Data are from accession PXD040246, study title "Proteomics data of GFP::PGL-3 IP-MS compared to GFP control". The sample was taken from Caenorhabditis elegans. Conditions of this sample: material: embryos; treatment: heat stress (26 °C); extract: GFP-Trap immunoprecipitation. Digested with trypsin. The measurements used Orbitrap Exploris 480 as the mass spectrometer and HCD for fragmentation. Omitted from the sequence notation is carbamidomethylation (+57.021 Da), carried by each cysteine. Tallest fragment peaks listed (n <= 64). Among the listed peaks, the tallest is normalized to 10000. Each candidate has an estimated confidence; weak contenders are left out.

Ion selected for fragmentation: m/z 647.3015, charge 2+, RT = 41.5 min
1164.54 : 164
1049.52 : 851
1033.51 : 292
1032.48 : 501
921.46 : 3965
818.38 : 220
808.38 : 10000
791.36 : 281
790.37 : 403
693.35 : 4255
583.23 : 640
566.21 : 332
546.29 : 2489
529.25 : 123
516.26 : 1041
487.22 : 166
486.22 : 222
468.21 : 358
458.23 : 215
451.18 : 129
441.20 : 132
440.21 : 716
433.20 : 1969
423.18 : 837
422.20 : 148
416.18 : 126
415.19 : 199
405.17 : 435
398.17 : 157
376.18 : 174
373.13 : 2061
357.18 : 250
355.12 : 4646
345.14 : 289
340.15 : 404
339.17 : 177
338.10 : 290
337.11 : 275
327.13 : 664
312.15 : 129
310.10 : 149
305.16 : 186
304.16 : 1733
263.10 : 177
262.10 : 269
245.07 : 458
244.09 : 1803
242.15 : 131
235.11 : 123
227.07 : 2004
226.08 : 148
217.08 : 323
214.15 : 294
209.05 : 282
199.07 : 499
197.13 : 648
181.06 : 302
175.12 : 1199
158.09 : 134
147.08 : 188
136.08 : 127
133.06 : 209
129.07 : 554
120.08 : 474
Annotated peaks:
ion	m/z
y(1)	175.12
y(2)	304.16
y(3)	433.20
y(4)	546.29
y(5)	693.35
y(6)	808.38
y(7)	921.46
y(8)	1049.52
y(9)	1164.54
b(2)	245.07
b(3)	373.13
b(4)	486.22
y(1)-NH3	158.09
y(3)-H2O	415.19
y(3)-NH3	416.18
y(4)-NH3	529.25
y(6)-H2O	790.37
y(6)-NH3	791.36
y(8)-H2O++	516.26
b(2)-H2O	227.07
b(3)-H2O	355.12
b(4)-H2O	468.21
b(5)-H2O	583.23
a(2)	217.08
a(3)	345.14
a(4)	458.23
int. QI-CO	214.15
int. DF-CO	235.11
int. QI	242.15
int. DQ	244.09
int. DF	263.10
int. DQI	357.18
imm. F	120.08
Hits:
- EDQIDFLEER (99%)
Modified residues: none
Chemical formula: C55H84N14O22
Mass error: -0.0 ppm
Matched intensity: 82%
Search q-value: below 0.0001
Source protein: Heat shock protein 90 (hsp-90, Q18688)
Order not shown by the fragments: none